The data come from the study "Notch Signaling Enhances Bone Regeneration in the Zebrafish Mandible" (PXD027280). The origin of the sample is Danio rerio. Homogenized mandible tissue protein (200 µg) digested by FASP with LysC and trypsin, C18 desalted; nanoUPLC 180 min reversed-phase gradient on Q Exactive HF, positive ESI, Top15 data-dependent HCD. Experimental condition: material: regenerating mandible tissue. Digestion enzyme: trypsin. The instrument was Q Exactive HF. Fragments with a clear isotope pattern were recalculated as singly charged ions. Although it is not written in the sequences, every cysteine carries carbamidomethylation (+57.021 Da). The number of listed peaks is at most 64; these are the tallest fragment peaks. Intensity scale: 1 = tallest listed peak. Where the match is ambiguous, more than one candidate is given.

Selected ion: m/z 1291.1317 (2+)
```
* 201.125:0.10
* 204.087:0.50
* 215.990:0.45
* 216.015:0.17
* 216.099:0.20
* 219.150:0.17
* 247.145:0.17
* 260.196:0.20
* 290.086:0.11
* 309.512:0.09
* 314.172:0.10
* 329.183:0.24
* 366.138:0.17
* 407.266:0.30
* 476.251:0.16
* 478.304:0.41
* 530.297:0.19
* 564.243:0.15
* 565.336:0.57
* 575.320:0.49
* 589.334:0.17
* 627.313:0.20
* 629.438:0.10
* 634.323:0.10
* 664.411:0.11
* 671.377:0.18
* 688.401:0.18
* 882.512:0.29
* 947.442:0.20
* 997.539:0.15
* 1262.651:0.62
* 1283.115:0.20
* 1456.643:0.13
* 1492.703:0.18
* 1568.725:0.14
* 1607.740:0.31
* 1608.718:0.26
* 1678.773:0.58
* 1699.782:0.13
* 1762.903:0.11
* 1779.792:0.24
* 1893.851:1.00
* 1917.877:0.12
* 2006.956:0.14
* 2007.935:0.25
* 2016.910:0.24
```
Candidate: VFTNLLNTADDDHQDFAVSAFLK (confident, 99%)
Mods: none; Elemental formula: C116H173N29O38; Theoretical neutral mass: 2580.2496 Da; Precursor mass error: -0.3 ppm; Intensity explained: 68%; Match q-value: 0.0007; Source protein: Apolipoprotein B-100 (apobb.2, A0A8M1RMK1); Residues whose order the peaks leave open: V1-F2, T3-L5, F16-A17, L22-K23
Annotated peaks: 216.10: int TN | 219.15: a2 | 247.15: b2 | 260.20: y2 | 329.18: int TNL | 407.27: y3 | 476.25: int FTNL | 478.30: y4 | 565.34: y5 | 575.32: b5 | 664.41: y6 | 671.38: b6-NH3 | 688.40: b6 | 882.51: y8 | 947.44: y17²⁺ | 997.54: y9 | 1262.65: y11 | 1456.64: b13 | 1492.70: y13 | 1607.74: y14 | 1678.77: y15 | 1699.78: b15 | 1779.79: y16 | 1893.85: y17 | 1917.88: b17 | 2006.96: y18 | 2016.91: b18